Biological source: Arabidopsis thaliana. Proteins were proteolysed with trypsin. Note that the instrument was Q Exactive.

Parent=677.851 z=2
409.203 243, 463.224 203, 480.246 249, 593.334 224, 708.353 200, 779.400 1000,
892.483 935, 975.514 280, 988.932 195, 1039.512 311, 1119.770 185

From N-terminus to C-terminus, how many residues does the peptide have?
The peptide is 12 residues long.

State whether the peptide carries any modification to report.
Yes, it is modified: oxidation on M4.

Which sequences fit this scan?
1. TTIM[+15.9949]LADLADFK (prob. 99%)

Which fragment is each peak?
- y7, 779.40
- y8, 892.48
- y9, 1039.51
- y9-CH4SO, 975.51
- y4, 480.25
- y3, 409.20
- y5, 593.33
- b4, 463.22
- y6, 708.35

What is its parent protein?
Reactive Intermediate Deaminase A, chloroplastic (RIDA, Q94JQ4), residues 137 to 148; it is shared, with other genes numbering 1.